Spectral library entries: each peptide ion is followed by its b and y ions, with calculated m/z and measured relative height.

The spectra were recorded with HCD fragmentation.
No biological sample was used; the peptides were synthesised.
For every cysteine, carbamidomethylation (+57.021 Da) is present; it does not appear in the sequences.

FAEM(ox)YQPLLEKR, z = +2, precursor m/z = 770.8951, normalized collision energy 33
175.119 (25) y1
219.113 (19) b2
303.214 (11) y2
348.155 (13) b3
432.257 (12) y3
495.191 (7) b4
545.341 (6) y4
597.321 (6) y9^2+
658.254 (6) b5
658.425 (5) y5
661.842 (6) y10^2+
755.477 (100) y6
883.536 (20) y7
1046.599 (29) y8
1193.635 (5) y9

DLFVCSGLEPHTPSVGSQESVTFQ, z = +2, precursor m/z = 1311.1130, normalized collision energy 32
147.076 (99) y1
229.118 (54) b2
294.145 (62) y2
376.187 (100) b3
395.193 (32) y3
475.255 (42) b4
635.286 (13) b5
722.318 (13) b6
779.339 (11) b7
892.420 (14) b17^2+
892.423 (14) b8
1021.466 (11) b9
1356.625 (11) b12

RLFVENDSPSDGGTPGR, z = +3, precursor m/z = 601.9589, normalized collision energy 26
165.100 (2) y3^2+
175.119 (1) y1
232.140 (1) y2
270.192 (3) b2
323.190 (2) b5^2+
329.193 (18) y3
380.211 (1) b6^2+
417.261 (9) b3
422.201 (100) y9^2+
430.241 (4) y4
437.725 (12) b7^2+
465.717 (9) y10^2+
481.241 (12) b8^2+
487.262 (11) y5
516.329 (25) b4
529.767 (2) b9^2+
544.284 (35) y6
573.283 (2) b10^2+
645.372 (19) b5
659.307 (27) b12^2+
659.311 (27) y7
687.818 (1) b13^2+
746.343 (30) y8
759.415 (9) b6
843.396 (62) y9
874.442 (43) b7
930.428 (4) y10
961.474 (80) b8
1045.454 (2) y11
1145.559 (2) b10
1159.497 (1) y12

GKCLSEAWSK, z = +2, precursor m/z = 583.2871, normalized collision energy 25
147.113 (19) y1
186.124 (100) b2
234.145 (35) y2
346.154 (32) b3
420.224 (11) y3
459.238 (27) b4
490.729 (18) y8^2+
491.261 (28) y4
546.270 (7) b5
554.776 (14) y9^2+
620.304 (15) y5
675.313 (17) b6
707.336 (56) y6
746.350 (10) b7
820.420 (48) y7
932.429 (14) b8
980.451 (97) y8

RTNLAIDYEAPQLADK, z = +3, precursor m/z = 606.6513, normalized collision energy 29
147.113 (7) y1
243.145 (2) b4^2+
262.140 (8) y2
278.664 (8) b5^2+
333.177 (7) y3
335.206 (7) b6^2+
336.190 (27) y6^2+
371.708 (7) y7^2+
372.199 (7) b3
392.719 (5) b7^2+
446.261 (13) y4
485.283 (27) b4
517.761 (2) y9^2+
556.320 (69) b5
574.320 (5) y5
669.404 (32) b6
671.372 (97) y6
686.846 (2) b12^2+
742.409 (51) y7
784.431 (100) b7
871.452 (35) y8
947.495 (23) b8
1034.515 (15) y9
1076.537 (22) b9
1147.574 (12) b10
1149.542 (17) y10
1262.626 (2) y11

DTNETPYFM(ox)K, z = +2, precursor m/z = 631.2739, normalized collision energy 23
147.113 (5) y1
217.082 (13) b2
294.148 (9) y2
331.125 (9) b3
351.170 (1) y5^2+
401.694 (1) y6^2+
441.217 (11) y3
460.167 (20) b4
466.215 (1) y7^2+
523.237 (12) y8^2+
561.215 (21) b5
573.760 (2) y9^2+
604.280 (5) y4
658.268 (1) b6
701.333 (100) y5
802.380 (52) y6
821.331 (2) b7
931.423 (17) y7
968.400 (2) b8
1045.466 (18) y8
1115.435 (1) b9

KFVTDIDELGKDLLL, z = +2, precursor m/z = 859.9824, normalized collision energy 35
132.102 (5) y1
245.186 (21) y2
276.171 (28) b2
375.239 (44) b3
476.287 (15) b4
591.314 (32) b5
601.392 (9) y5
658.413 (18) y6
681.351 (100) b12^2+
704.398 (23) b6
737.893 (41) b13^2+
794.435 (8) b14^2+
819.425 (27) b7
900.540 (4) y8
948.467 (26) b8
1015.567 (8) y9
1061.551 (25) b9
1118.573 (17) b10
1128.651 (5) y10
1246.668 (4) b11
1344.726 (7) y12
1361.695 (4) b12

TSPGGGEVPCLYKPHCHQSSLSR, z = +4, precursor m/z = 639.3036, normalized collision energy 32
175.119 (5) y1
189.087 (13) b2
286.140 (2) b3
343.161 (1) b4
371.174 (6) y9^3+
400.183 (8) b5
407.712 (6) y7^2+
462.267 (1) y4
487.727 (7) y8^2+
538.272 (1) y13^3+
549.299 (10) y5
556.257 (6) y9^2+
591.615 (2) y14^3+
604.783 (32) y10^2+
623.966 (72) y15^3+
656.989 (8) y16^3+
668.831 (11) y11^2+
677.358 (10) y6
719.011 (1) y18^3+
738.018 (10) y19^3+
750.362 (23) y12^2+
757.025 (21) y20^3+
789.376 (15) y21^3+
806.904 (17) y13^2+
814.417 (7) y7
886.920 (14) y14^2+
935.446 (100) y15^2+
974.447 (6) y8
984.980 (4) y16^2+
1106.523 (2) y19^2+
1135.034 (5) y20^2+
1208.559 (16) y10

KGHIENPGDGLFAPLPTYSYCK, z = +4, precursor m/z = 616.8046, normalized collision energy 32
147.113 (6) y1
186.124 (1) b2
307.143 (21) y2
323.183 (3) b3
340.180 (1) b6^2+
388.706 (3) b7^2+
417.217 (5) b8^2+
436.267 (4) b4
446.226 (1) b13^3+
459.705 (60) y7^2+
470.207 (13) y3
474.730 (7) b9^2+
503.241 (69) b10^2+
516.247 (2) y8^2+
557.239 (24) y4
559.783 (81) b11^2+
564.773 (3) y9^2+
565.309 (6) b5
600.292 (2) y10^2+
633.317 (67) b12^2+
668.836 (56) b13^2+
679.352 (15) b6
717.362 (7) b14^2+
720.302 (30) y5
730.368 (1) y12^2+
773.904 (2) b15^2+
776.405 (2) b7
816.392 (1) y14^2+
821.350 (28) y6
833.426 (2) b8
918.403 (100) y7
948.453 (4) b9
1005.475 (25) b10
1031.487 (5) y8
1118.559 (30) b11
1128.539 (10) y9
1199.577 (1) y10
1265.627 (3) b12
1336.664 (8) b13

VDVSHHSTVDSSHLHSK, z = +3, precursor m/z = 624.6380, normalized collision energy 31
147.113 (17) y1
215.103 (67) b2
234.145 (42) y2
311.177 (16) y5^2+
314.171 (9) b3
354.693 (7) y6^2+
371.204 (56) y3
381.680 (9) b7^2+
398.209 (33) y7^2+
401.203 (4) b4
432.204 (27) b8^2+
455.723 (16) y8^2+
481.738 (4) b9^2+
484.288 (34) y4
505.257 (9) y9^2+
538.262 (14) b5
539.252 (28) b10^2+
555.781 (5) y10^2+
582.768 (7) b11^2+
599.297 (18) y11^2+
621.347 (28) y5
667.826 (61) y12^2+
675.321 (22) b6
694.813 (22) b13^2+
708.379 (18) y6
736.355 (36) y13^2+
751.355 (12) b14^2+
762.353 (16) b7
779.871 (53) y14^2+
795.411 (45) y7
819.885 (14) b15^2+
829.406 (61) y15^2+
863.401 (33) b8
886.919 (100) y16^2+
910.438 (71) y8
962.469 (7) b9
1009.506 (22) y9
1077.496 (14) b10
1110.554 (16) y10
1164.528 (3) b11
1197.586 (38) y11
1251.560 (8) b12
1334.645 (17) y12
1501.703 (5) b14

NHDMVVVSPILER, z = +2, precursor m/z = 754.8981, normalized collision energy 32
175.119 (21) y1
252.109 (100) b2
304.162 (3) y2
367.136 (60) b3
417.246 (4) y3
498.177 (38) b4
530.330 (1) y4
597.245 (32) b5
627.382 (19) y5
696.313 (14) b6
697.877 (11) y12^2+
714.414 (45) y6
795.382 (4) b7
813.483 (61) y7
882.414 (3) b8
912.551 (94) y8
1011.620 (53) y9
1092.551 (1) b10
1142.660 (53) y10
1257.687 (74) y11

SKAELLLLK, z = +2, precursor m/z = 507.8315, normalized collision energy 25
147.113 (11) y1
216.134 (39) b2
260.197 (8) y2
287.171 (7) b3
373.281 (5) y3
378.237 (1) b7^2+
400.268 (1) y7^2+
416.214 (3) b4
464.315 (13) y8^2+
486.365 (4) y4
529.298 (3) b5
599.449 (7) y5
642.382 (5) b6
728.492 (18) y6
755.466 (10) b7
799.529 (100) y7
868.550 (8) b8
927.624 (1) y8